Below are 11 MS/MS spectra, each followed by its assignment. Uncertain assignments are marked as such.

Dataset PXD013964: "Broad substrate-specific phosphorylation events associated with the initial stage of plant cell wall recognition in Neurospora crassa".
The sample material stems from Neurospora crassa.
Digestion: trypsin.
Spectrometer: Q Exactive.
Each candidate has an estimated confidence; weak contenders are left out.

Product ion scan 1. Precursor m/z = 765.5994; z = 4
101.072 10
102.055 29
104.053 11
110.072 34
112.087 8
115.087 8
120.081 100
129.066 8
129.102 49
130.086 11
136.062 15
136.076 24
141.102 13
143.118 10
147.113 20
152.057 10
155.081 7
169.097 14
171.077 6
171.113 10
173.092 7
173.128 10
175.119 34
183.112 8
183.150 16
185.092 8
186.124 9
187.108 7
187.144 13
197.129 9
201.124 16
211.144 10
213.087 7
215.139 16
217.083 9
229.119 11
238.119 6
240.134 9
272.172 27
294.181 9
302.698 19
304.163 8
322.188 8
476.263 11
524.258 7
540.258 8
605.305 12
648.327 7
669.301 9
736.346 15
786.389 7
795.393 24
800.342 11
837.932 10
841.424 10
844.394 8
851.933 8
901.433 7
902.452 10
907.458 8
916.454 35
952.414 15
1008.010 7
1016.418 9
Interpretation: ERAQS[+79.9663]LAGHRPSSTELEISEMEAM[+15.9949]FR via the M+1 peak (about even); else ERAQSLAGHRPSS[+79.9663]TELEISEMEAM[+15.9949]FR via the M+1 peak (less likely); else ERAQSLAGHRPS[+79.9663]STELEISEMEAM[+15.9949]FR via the M+1 peak (less likely); else ERAQSLAGHRPSST[+79.9663]ELEISEMEAM[+15.9949]FR via the M+1 peak (less likely)
Peak labels (best match): 120.081 is immonium F; 916.454 is b17-H3PO4(2+); 175.119 is y1; 110.072 is immonium H; 102.055 is a1; 795.393 is b15-H3PO4(2+); 952.414 is y8-CH4SO; 736.346 is y6-CH4SO; 605.305 is y5-CH4SO; 476.263 is y4-CH4SO; 800.342 is y6; 104.053 is immonium M; 101.072 is immonium Q; 1016.418 is y8; 669.301 is y5; 540.258 is y4; 322.188 is y2; 851.933 is b16-H3PO4(2+); 112.087 is immonium R-NH3

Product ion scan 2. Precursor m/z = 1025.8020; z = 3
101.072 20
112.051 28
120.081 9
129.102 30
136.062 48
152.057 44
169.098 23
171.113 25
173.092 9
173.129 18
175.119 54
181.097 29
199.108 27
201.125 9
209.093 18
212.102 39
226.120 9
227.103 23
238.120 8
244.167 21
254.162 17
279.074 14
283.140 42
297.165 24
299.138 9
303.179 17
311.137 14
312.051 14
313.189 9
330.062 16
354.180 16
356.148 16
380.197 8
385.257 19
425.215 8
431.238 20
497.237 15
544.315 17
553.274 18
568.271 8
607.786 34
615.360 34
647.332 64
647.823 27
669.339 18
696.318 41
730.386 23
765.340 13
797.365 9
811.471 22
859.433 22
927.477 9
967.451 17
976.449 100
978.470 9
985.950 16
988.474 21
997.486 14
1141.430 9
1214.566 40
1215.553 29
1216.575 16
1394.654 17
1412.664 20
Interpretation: VDPNAAAQQAVS[+79.9663]QTAEPTPEEEDALQQR via the M+2 peak (about even); else VDPNAAAQQAVSQT[+79.9663]AEPTPEEEDALQQR via the M+2 peak (less likely); else VDPNAAAQ[+0.9840]QAVS[+79.9663]QTAEPTPEEEDALQQR via the M+1 peak (less likely); else VDPNAAAQQ[+0.9840]AVS[+79.9663]QTAEPTPEEEDALQQR via the M+1 peak (less likely)
Peak labels (best match): 175.119 is y1; 283.140 is int. PNA; 1214.566 is y10; 615.360 is y5; 607.786 is y10(2+); 730.386 is y6; 859.433 is y7; 988.474 is y8; 1412.664 is y12; 101.072 is immonium Q; 431.238 is y3; 553.274 is int. PNAAAQ; 1394.654 is y12-H2O; 303.179 is y2; 544.315 is y4; 354.180 is int. PNAA; 356.148 is int. PEE; 497.237 is b5; 313.189 is int. ALQ; 425.215 is int. PNAAA; 568.271 is b6

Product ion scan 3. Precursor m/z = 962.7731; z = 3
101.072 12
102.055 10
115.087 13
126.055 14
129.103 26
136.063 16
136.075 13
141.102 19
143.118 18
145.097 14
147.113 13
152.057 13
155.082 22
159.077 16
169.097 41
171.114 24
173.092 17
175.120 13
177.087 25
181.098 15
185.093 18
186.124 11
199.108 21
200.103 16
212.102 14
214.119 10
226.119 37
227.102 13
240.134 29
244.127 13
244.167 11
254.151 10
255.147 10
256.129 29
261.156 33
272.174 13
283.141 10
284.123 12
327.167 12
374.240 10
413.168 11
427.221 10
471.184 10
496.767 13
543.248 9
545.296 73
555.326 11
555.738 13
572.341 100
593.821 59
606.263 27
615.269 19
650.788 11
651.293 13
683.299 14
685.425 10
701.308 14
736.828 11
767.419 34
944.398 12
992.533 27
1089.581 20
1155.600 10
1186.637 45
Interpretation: SPAAGQDSTETTT[+79.9663]ATAAAGASSDALPTLNK via the M+1 peak (less likely); else SPAAGQDSTET[+79.9663]TTATAAAGASSDALPTLNK via the M+1 peak (less likely); else SPAAGQDSTETT[+79.9663]TATAAAGASSDALPTLNK via the M+1 peak (less likely); else SPAAGQDSTETTTATAAAGAS[+79.9663]SDALPTLNK via the M+1 peak (less likely)
Peak labels (best match): 572.341 is y5; 261.156 is y2; 240.134 is int. PAA; 256.129 is b3; 129.103 is y1-H2O; 185.093 is b2; 200.103 is int. AAG; 147.113 is y1; 244.127 is y2-NH3; 101.072 is immonium Q; 327.167 is b4; 944.398 is b10; 214.119 is int. AAA; 374.240 is y3; 102.055 is immonium E; 685.425 is y6; 1155.600 is y12-H2O

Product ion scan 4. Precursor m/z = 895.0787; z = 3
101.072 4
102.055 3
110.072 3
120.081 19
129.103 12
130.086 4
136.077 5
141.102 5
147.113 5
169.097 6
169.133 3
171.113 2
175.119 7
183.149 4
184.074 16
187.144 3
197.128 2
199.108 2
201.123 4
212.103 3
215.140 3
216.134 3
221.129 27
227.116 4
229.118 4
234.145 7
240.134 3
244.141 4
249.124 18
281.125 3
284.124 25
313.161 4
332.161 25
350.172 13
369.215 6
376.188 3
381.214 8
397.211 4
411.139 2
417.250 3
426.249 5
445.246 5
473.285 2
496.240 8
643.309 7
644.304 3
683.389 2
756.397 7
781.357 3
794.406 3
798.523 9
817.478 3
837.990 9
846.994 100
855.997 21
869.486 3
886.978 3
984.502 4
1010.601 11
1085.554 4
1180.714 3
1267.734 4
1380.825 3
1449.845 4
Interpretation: TFTLPADISSDS[+79.9663]PNATDILFDFSK via the M+1 peak (more likely than not); else TFTLPADIS[+79.9663]SDSPNATDILFDFSK via the M+1 peak (less likely); else TFTLPADISS[+79.9663]DSPNATDILFDFSK via the M+1 peak (less likely)
Peak labels (best match): 221.129 is a2; 284.124 is int. PAD; 332.161 is b3-H2O; 120.081 is immonium F; 249.124 is b2; 350.172 is b3; 129.103 is y1-H2O; 381.214 is y3; 496.240 is y4; 643.309 is y5; 234.145 is y2; 756.397 is y6; 147.113 is y1; 445.246 is b4-H2O; 397.211 is int. LPAD; 1085.554 is y9; 130.086 is y1-NH3; 984.502 is y8; 376.188 is int. LFD; 869.486 is y7; 216.134 is y2-H2O

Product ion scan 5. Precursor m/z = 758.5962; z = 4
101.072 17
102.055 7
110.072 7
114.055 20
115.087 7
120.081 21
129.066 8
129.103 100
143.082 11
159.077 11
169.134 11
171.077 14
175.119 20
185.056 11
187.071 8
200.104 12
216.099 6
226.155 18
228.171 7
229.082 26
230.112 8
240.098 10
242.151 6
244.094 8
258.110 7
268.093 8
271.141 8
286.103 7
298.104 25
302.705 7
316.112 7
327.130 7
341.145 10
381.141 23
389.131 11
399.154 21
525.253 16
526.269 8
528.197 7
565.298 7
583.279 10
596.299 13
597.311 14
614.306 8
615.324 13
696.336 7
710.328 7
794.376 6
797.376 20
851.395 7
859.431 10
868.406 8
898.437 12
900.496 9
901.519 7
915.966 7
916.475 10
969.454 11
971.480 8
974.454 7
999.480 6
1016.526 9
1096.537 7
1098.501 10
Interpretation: TS[+79.9663]VSVGTPVADQFADEEAEDQVEELRK via the M+2 peak (less likely); else T[+79.9663]SVSVGTPVADQFADEEAEDQVEELRK via the M+2 peak (less likely); else TSVSVGT[+79.9663]PVADQFADEEAEDQVEELRK via the M+2 peak (less likely); else TSVS[+79.9663]VGTPVADQFADEEAEDQVEELRK via the M+2 peak (less likely)
Peak labels (best match): 129.103 is y1-H2O; 120.081 is immonium F; 101.072 is immonium Q; 171.077 is b2-H3PO4; 1016.526 is y8; 614.306 is b7-H3PO4; 901.519 is y7; 102.055 is immonium E

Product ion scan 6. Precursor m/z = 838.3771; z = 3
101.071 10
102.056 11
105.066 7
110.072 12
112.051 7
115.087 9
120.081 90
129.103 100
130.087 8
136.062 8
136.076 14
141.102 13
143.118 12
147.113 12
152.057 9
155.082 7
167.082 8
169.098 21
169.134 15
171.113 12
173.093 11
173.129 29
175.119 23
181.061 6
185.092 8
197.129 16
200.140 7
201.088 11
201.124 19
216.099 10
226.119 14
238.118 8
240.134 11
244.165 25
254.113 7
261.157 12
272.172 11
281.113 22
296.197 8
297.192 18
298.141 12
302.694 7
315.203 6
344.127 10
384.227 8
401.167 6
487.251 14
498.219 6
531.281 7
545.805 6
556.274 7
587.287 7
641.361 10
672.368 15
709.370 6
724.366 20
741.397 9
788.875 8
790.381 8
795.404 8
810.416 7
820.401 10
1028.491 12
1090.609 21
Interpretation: no confident match

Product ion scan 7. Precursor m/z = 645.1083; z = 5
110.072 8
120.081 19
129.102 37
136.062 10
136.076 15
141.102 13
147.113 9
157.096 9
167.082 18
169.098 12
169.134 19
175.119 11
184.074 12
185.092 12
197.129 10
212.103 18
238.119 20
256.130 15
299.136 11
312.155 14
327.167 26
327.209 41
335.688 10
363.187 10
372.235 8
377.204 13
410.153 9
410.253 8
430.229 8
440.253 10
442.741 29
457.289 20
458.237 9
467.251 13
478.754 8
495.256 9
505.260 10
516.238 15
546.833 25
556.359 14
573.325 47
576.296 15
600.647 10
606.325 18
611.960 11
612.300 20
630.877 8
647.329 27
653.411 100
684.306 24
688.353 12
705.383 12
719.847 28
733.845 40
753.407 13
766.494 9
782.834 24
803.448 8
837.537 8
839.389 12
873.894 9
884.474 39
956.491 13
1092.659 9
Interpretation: NS[+79.9663]MRPATESREGS[+79.9663]VPNSPAPSAALPVGRPK via the M+1 peak (less likely); else NS[+79.9663]MRPATES[+79.9663]REGSVPNSPAPSAALPVGRPK via the M+1 peak (less likely); else NS[+79.9663]MRPAT[+79.9663]ESREGSVPNSPAPSAALPVGRPK via the M+1 peak (less likely); else NSMRPAT[+79.9663]ESREGS[+79.9663]VPNSPAPSAALPVGRPK via the M+1 peak (less likely)
Peak labels (best match): 653.411 is y6; 327.209 is y6(2+); 129.102 is y1-H2O; 327.167 is int. APSA; 546.833 is y11(2+); 782.834 is b14-H3PO4(2+); 457.289 is y4; 238.119 is int. SPA-H2O; 256.130 is int. SPA; 556.359 is y5; 184.074 is b2-H3PO4; 299.136 is int. PNS; 440.253 is int. PSAAL; 147.113 is y1; 1092.659 is y11; 495.256 is int. PAPSAA; 766.494 is y7; 410.253 is int. PVGR; 837.537 is y8; 630.877 is y13(2+)

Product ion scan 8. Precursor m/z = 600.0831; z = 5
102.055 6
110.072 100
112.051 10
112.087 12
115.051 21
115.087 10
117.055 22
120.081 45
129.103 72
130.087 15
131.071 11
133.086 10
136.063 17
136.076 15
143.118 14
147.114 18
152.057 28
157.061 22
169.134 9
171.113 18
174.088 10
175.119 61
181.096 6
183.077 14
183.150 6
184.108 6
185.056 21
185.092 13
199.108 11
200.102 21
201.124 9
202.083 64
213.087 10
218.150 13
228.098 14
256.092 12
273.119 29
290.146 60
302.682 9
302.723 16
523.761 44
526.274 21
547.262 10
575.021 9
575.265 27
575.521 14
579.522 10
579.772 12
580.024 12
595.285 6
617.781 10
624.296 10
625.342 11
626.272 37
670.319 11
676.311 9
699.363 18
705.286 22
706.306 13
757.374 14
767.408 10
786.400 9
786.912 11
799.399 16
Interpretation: SNAQT[+79.9663]PSDLRGESPSRHPTEAAVNGHAK via the M+2 peak (about even); else SNAQTPSDLRGES[+79.9663]PSRHPTEAAVNGHAK via the M+2 peak (less likely); else SNAQTPS[+79.9663]DLRGESPSRHPTEAAVNGHAK via the M+2 peak (less likely)
Peak labels (best match): 110.072 is immonium H; 129.103 is y1-H2O; 202.083 is b2; 273.119 is b3; 185.056 is b2-NH3; 526.274 is y5; 147.114 is y1; 130.087 is y1-NH3; 218.150 is y2; 112.087 is immonium R-NH3; 256.092 is b3-NH3; 625.342 is y6; 767.408 is y8; 174.088 is a2; 786.400 is y15(2+); 201.124 is y2-NH3; 102.055 is immonium E

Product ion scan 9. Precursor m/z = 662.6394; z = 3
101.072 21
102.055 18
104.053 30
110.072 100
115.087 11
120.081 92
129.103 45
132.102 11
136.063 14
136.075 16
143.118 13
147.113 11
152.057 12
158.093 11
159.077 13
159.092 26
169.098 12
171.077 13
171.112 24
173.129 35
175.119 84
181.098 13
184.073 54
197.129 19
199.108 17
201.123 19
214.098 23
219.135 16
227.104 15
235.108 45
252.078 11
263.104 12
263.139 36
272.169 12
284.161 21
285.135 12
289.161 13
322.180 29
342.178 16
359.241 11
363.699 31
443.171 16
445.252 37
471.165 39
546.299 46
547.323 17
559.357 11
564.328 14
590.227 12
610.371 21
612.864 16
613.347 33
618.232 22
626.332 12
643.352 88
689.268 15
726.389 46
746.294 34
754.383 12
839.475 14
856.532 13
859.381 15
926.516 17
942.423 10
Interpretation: DSMHFAGLTSLT[+79.9663]PTGVNR via the M+2 peak (almost certain)
Peak labels: 110.072 is immonium H; 120.081 is immonium F; 643.352 is y6; 175.119 is y1; 546.299 is y5; 726.389 is y7-H3PO4; 471.165 is b4; 445.252 is y4; 173.129 is int. SL-CO; 746.294 is b7; 363.699 is y7-H3PO4(2+); 104.053 is immonium M; 322.180 is y6(2+); 171.112 is int. GL; 618.232 is b5; 201.123 is int. SL; 199.108 is int. PT; 443.171 is a4; 689.268 is b6; 859.381 is b8; 839.475 is y8-H3PO4; 181.098 is int. PT-H2O; 289.161 is y2; 143.118 is int. GL-CO; 159.077 is int. TG; 285.135 is int. HF; 158.093 is y1-NH3

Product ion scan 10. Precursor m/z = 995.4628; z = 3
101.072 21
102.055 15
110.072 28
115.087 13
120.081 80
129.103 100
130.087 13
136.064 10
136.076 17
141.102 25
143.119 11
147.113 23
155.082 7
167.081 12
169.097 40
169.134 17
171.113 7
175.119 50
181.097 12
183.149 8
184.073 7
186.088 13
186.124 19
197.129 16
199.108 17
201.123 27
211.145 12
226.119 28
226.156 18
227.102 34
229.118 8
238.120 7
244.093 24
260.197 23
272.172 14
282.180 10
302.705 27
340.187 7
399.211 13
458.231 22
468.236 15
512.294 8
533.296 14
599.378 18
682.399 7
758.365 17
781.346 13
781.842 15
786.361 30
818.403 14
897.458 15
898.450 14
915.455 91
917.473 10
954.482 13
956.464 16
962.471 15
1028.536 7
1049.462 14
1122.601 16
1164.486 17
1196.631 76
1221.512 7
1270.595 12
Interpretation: GRGGAS[+79.9663]GGGFPAMGQFSGKPALPPGTTSAER via the M+1 peak (more likely than not); else GRGGASGGGFPAMGQFS[+79.9663]GKPALPPGTTSAER via the M+1 peak (less likely); else GRGGASGGGFPAMGQ[+0.9840]FS[+79.9663]GKPALPPGTTSAER (less likely)
Peak labels (best match): 915.455 is y9; 120.081 is immonium F; 1196.631 is y12; 175.119 is y1; 786.361 is b10-H3PO4; 458.231 is y9(2+); 101.072 is immonium Q; 962.471 is precursor-H3PO4(3+); 102.055 is immonium E; 781.842 is b18-H3PO4(2+) 13C; 468.236 is b6-H3PO4; 818.403 is y8; 781.346 is b18-H3PO4(2+); 186.088 is int. GGA; 399.211 is b5; 282.180 is int. PAL; 1028.536 is y10

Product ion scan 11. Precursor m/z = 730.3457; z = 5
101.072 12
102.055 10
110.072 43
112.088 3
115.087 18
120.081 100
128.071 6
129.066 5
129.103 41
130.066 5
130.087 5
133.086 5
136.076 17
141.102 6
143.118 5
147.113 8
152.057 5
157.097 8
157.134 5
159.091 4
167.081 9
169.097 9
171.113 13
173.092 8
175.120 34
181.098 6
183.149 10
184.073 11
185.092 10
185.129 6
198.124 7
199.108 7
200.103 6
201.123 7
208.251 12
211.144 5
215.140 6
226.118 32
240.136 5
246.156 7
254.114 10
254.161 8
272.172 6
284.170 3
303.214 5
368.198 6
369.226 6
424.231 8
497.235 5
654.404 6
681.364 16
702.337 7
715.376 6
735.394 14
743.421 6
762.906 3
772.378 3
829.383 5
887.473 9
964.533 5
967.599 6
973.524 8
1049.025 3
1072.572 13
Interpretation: GNSMSSGSAFPSS[+79.9663]PQPTTASNSPFHHTLVHTIKR via the M+2 peak (less likely); else GNSMS[+79.9663]SGSAFPSSPQPTTASNSPFHHTLVHTIKR via the M+2 peak (less likely); else GNS[+79.9663]MSSGSAFPSSPQPTTASNSPFHHTLVHTIKR via the M+2 peak (less likely); else GNSMSS[+79.9663]GSAFPSSPQPTTASNSPFHHTLVHTIKR via the M+2 peak (less likely)
Peak labels (best match): 120.081 is immonium F; 110.072 is immonium H; 175.120 is y1; 1072.572 is y19(2+); 101.072 is immonium Q; 887.473 is y15(2+); 973.524 is y17(2+); 654.404 is y5; 967.599 is y8; 743.421 is y12(2+); 715.376 is y19(3+); 303.214 is y2; 964.533 is y17-H2O(2+); 112.088 is immonium R-NH3